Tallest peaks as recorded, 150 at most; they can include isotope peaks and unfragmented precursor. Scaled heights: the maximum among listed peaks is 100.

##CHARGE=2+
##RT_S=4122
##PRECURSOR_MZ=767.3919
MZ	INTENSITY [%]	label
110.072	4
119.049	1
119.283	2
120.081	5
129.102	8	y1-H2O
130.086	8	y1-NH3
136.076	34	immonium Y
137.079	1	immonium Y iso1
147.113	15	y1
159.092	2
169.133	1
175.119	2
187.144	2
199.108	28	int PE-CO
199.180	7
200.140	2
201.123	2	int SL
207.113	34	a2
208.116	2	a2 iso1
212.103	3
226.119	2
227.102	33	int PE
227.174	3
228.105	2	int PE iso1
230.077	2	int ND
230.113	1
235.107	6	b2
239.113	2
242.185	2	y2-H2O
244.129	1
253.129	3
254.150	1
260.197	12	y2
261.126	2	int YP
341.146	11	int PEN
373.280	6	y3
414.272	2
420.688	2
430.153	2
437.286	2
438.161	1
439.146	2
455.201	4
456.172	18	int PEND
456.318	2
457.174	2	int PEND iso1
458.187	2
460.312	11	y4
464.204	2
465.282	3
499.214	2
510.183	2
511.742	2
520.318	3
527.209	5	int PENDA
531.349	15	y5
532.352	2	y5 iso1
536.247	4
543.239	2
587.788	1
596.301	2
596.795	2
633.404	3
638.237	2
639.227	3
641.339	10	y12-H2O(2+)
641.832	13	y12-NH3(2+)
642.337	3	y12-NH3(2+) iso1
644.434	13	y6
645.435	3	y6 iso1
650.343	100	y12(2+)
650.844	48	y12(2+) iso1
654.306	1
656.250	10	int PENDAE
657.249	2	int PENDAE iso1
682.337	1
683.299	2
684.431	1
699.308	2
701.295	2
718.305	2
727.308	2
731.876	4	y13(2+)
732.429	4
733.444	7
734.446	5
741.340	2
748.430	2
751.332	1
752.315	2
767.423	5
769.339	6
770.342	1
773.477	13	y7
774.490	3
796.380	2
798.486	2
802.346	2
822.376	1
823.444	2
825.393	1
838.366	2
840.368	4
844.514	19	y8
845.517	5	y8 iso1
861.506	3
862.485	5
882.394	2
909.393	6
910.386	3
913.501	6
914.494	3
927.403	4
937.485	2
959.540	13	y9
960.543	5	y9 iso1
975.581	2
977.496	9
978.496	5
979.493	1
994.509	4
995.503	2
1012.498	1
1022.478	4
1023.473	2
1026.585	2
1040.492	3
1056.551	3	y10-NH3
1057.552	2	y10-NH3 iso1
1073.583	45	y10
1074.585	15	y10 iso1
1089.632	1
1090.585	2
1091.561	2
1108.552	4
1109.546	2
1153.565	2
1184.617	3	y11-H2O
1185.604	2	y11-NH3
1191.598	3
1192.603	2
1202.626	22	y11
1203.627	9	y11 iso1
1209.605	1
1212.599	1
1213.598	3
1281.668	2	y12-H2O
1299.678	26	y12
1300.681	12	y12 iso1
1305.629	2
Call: AYPENDAEIASLLK
Probability: 0.99
Molecular formula: C68H108N16O24; Backbone bonds with an ion: 13 of 13; Protein match: Trigger factor (tig, D8DZV9); Position in protein: 222-235; Precursor neutral mass: 1532.769 Da
Apparently also in the isolation window: IITHPNFNGNTLDNDIM[Oxidation]LIK (3+, m/z 767.06): b2 227.174, b4 465.282, y4 520.318, y5 633.404, y6 748.430, b7 823.444, b8 937.485, y8 977.496, b9 994.509, y9 1090.585, b10 1108.552, b11 1209.605

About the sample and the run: This sample is of Segatella baroniae B14 origin. The sample: strain: B14; material: cells; medium: M2-B. Proteolysis was carried out with trypsin. The instrument in this experiment was Q Exactive HF; ions were fragmented by HCD.